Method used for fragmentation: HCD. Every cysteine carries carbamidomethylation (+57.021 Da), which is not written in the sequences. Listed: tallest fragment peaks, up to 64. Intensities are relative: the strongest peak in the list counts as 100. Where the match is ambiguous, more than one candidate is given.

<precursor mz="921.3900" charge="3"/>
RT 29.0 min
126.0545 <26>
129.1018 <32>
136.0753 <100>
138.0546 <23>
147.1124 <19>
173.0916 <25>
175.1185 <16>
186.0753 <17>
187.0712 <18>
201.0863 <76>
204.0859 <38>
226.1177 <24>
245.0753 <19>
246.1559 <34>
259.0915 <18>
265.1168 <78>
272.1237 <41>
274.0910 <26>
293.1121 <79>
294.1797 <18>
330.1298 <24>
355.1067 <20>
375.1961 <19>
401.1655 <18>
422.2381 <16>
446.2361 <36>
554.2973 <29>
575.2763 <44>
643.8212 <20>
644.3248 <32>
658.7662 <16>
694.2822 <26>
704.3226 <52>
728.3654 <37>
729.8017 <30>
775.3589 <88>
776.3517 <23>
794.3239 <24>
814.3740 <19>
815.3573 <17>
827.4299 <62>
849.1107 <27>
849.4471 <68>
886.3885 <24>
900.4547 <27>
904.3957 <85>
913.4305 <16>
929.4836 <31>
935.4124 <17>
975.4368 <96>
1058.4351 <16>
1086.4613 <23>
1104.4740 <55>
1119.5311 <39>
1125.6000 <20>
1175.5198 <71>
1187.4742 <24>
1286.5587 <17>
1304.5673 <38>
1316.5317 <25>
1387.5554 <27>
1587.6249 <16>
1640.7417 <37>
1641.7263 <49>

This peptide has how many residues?
26 amino acid residues.

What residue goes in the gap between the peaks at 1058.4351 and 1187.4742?
Gap: 129.0391 | Match: glutamate (E) | Residue mass: 129.0426

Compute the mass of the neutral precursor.
Neutral mass = 3 × (m/z − 1.00728) = 2761.148 Da.

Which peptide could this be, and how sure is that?
#1 GGEERVGEEDEEAAEAEAEAEEAERA | very high

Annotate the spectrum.
int. EA-CO 173.0916; int. GE 187.0712; int. EA 201.0863; int. ED 245.0753; y2 246.1559; int. EE 259.0915; b5++ 265.1168; int. EAA 272.1237; int. EEA 330.1298; y3 375.1961; int. EEAA 401.1655; y4 446.2361; y5 575.2763; b12++ 658.7662; b13++ 694.2822; y6 704.3226; b14++ 729.8017; y7 775.3589; b15++ 794.3239; b8 814.3740; y8-H2O 886.3885; y8 904.3957; y9 975.4368; b10 1058.4351; y10-H2O 1086.4613; y10 1104.4740; y11 1175.5198; b11 1187.4742; y12-H2O 1286.5587; y12 1304.5673; b12 1316.5317; b13 1387.5554; b15 1587.6249

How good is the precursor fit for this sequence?
Since the calculated m/z is 921.3884, the error works out to +1.7 ppm.

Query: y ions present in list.
y2, y3, y4, y5, y6, y7, y8, y9, y10, y11 and y12.

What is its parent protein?
Neurosecretory protein VGF (VGF, O15240), residues 373 to 398.